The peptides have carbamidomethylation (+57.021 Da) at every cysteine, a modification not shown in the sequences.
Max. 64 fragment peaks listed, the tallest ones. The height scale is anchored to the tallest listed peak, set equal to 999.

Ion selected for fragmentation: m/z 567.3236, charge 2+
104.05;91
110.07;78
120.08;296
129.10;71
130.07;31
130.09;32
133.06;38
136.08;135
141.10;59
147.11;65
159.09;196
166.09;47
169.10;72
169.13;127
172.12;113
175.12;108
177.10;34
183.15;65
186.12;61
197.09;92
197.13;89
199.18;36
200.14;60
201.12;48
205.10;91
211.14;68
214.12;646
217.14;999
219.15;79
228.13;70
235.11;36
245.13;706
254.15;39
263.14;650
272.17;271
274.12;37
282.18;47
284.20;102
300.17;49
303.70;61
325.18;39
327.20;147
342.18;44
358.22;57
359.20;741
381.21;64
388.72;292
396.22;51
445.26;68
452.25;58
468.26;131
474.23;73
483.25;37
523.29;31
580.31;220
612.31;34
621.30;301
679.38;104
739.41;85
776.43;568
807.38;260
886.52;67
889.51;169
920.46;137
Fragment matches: 147.11 = y1; 381.21 = y3; 452.25 = y4; 523.29 = y5; 580.31 = y6; 679.38 = y7; 776.43 = y8; 388.72 = y8²⁺; 889.51 = y9; 445.26 = y9²⁺; 245.13 = b2; 358.22 = b3; 129.10 = y1-H2O; 130.09 = y1-NH3; 217.14 = a2; 228.13 = int. VGA; 254.15 = int. PVG; 325.18 = int. PVGA; 396.22 = int. PVGAA; 483.25 = int. PVGAAS; 104.05 = immonium M; 120.08 = immonium F
Best hit: MILPVGAASFK (almost certain, 99%)
Mods: none
Chemical formula: C53H88N12O13S
Error: +1.1 ppm
Share of listed intensity explained: 42%
Backbone bonds with an ion: 8 of 10
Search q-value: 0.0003
Cleavage: one end was not made by the enzyme
Order not shown by the fragments: M1-I2, S9-F10

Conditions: Source species: Arabidopsis thaliana. Recorded for this sample: material: anthers; time: flower stage 12-15; genotype: wild type; extract: anti-FLAG immunoprecipitation. The protein sample was treated with trypsin for digestion. Note that the data were acquired on LTQ with HCD fragmentation.